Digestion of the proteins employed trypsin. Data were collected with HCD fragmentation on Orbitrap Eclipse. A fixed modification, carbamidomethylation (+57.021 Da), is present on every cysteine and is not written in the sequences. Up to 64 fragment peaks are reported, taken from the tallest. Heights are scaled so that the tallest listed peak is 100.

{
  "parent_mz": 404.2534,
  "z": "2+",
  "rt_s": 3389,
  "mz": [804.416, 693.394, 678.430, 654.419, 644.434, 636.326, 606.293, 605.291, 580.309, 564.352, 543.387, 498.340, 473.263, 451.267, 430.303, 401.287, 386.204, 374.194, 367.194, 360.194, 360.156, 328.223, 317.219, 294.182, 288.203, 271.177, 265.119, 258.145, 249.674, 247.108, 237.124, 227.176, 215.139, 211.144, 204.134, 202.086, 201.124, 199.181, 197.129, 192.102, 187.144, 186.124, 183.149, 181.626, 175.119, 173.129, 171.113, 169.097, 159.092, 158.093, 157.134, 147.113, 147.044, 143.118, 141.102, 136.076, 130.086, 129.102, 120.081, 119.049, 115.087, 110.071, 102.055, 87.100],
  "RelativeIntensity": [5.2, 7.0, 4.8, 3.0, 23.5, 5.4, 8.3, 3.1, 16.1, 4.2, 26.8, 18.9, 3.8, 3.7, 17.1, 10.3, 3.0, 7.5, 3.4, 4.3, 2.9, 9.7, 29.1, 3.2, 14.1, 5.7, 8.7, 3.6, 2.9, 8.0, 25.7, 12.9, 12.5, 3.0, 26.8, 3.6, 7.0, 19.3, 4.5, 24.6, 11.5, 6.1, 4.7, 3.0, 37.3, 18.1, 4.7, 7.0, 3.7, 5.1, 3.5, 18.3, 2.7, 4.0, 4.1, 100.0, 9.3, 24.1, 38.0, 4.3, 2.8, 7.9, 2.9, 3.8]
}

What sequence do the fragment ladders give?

The precursor sits at m/z 404.2534 with charge 2+, so the neutral mass is 806.492 Da.

y ions read from the C-terminal end; the starting point is water plus a proton (19.018):
y1 147.113: +128.095 = K
y2 204.134: +57.021 = G
y3 317.219: +113.085 = L/I
y4 430.303: +113.084 = L/I
y5 543.387: +113.084 = L/I
y6 644.434: +101.047 = T
From the final y ion to the whole peptide (MH+): 163.07 = Y

The peptide assignment is YTLLLGK, for which the calculated mass is 806.490 Da. The masses do not tell L from I, so that choice is not read from the ladders.

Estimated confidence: very high, 99%
Fragment annotation: y1-H2O (129.102), y1-NH3 (130.086), imm Y (136.076), internal LG-CO (143.118), y1 (147.113), internal LG (171.113), y2-H2O (186.124), internal TL-CO (187.144), internal TL-H2O (197.129), internal LL-CO (199.181), y2 (204.134), internal TL (215.139), internal LL (227.176), a2 (237.124), b2-H2O (247.108), b2 (265.119), y3 (317.219), internal TLL (328.223), b3-H2O (360.194), y4 (430.303), y5 (543.387), y6 (644.434)